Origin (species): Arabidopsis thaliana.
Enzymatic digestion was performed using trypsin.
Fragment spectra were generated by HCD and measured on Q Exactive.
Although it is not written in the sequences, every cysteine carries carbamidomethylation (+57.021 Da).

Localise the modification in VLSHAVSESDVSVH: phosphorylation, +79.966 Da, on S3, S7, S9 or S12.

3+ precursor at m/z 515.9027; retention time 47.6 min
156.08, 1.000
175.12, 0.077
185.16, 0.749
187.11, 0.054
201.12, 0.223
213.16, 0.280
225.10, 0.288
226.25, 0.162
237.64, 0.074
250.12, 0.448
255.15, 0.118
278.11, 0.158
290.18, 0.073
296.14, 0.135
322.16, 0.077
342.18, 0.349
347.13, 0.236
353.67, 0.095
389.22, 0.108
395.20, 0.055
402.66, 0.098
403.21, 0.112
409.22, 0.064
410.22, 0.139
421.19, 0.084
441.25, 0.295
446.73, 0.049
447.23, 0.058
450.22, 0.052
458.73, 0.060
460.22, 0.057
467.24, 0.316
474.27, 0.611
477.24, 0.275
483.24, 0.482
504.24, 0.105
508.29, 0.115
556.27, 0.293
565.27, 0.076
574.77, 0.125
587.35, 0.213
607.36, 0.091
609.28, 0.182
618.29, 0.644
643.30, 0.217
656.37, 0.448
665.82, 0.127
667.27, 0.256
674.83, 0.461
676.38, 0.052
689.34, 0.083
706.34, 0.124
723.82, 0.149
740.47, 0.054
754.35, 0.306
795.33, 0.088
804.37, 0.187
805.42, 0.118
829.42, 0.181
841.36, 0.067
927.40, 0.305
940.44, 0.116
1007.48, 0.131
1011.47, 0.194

Localized to S7: VLSHAVS[+79.9663]ESDVSVH. The fragment evidence, y6++ at 322.16 and y6 at 643.30, agrees with S7 but not with S9. Agreement with b5 at 508.29 and b6 at 607.36 is found for S7 but not for S3. y3 at 342.18, y4 at 441.25 and y5 at 556.27 will fit S7 but will not fit S12.

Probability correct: 99%
Fragment ions: y1 156.08; a2 185.16; internal VS 187.11; internal LS 201.12; b2 213.16; internal SH 225.10; y2 255.15; internal SHA 296.14; y6++ 322.16; y3 342.18; internal SHAV 395.20; b8-H3PO4++ 403.21; internal LSHA 409.22; y8-H3PO4++ 421.19; y4 441.25; b9-H3PO4++ 446.73; p-H3PO4+++ 483.24; b10-H3PO4++ 504.24; b5 508.29; y5 556.27; y11-H3PO4++ 574.77; b6 607.36; y12-H3PO4++ 618.29; y6 643.30; y12++ 667.27; y13-H3PO4++ 674.83; b7-H3PO4 676.38; y13++ 723.82; b8-H3PO4 805.42; y8-H3PO4 841.36; y9-H3PO4 940.44; b10-H3PO4 1007.48; y10-H3PO4 1011.47